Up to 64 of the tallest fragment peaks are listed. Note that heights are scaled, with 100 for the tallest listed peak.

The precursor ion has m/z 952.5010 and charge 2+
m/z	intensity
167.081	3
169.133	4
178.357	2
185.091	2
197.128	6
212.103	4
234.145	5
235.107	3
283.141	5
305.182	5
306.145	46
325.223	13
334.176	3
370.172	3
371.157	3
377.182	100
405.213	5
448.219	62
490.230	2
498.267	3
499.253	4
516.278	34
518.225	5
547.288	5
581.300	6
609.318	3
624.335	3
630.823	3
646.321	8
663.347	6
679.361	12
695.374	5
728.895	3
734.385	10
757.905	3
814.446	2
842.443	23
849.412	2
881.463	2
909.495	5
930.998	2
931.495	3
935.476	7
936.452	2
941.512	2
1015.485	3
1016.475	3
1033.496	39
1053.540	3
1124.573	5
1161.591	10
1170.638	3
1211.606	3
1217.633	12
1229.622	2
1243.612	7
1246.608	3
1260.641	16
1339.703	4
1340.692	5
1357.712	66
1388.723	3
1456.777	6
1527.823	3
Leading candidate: [Carbamyl]-VYAAVPVKPSDAFPNASK, very likely, 90%
Calculated monoisotopic mass: 1902.9840 Da | Precursor error: +1.8 ppm | Intensity explained: 81% | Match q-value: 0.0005 | Observed mass: 1902.987 Da
Ion assignments:
m/z 167.081: int(PS-H2O)
m/z 169.133: int(VP-CO)
m/z 185.091: int(PS)
m/z 197.128: int(VP)
m/z 212.103: int(PN)
m/z 234.145: y2
m/z 235.107: int(YA)
m/z 283.141: int(PNA)
m/z 305.182: y3
m/z 306.145: b2
m/z 325.223: int(PVK)
m/z 370.172: int(PNAS)
m/z 371.157: int(PSDA)
m/z 377.182: b3
m/z 405.213: int(YAAV)
m/z 448.219: b4
m/z 498.267: y5-H2O
m/z 499.253: y5-NH3
m/z 516.278: y5
m/z 518.225: int(PSDAF)
m/z 547.288: b5
m/z 581.300: y11(2+)
m/z 624.335: int(PVKPSD)
m/z 646.321: y6-NH3
m/z 663.347: y6
m/z 679.361: y13(2+)
m/z 728.895: y14(2+)
m/z 734.385: y7
m/z 849.412: y8
m/z 881.463: y17(2+)
m/z 936.452: y9
m/z 1015.485: y10-H2O
m/z 1016.475: y10-NH3
m/z 1033.496: y10
m/z 1161.591: y11
m/z 1339.703: y13-H2O
m/z 1340.692: y13-NH3
m/z 1357.712: y13
m/z 1388.723: b13
m/z 1456.777: y14
m/z 1527.823: y15

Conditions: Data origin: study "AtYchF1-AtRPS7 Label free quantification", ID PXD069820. Sample species: Arabidopsis thaliana. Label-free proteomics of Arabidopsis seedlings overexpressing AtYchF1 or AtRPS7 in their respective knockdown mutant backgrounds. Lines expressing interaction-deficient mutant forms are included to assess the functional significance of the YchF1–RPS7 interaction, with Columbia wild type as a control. Experimental condition: material: whole seedlings; time: 11 days old. Proteolytic enzyme: trypsin. Data were collected with HCD fragmentation on Orbitrap Fusion Lumos.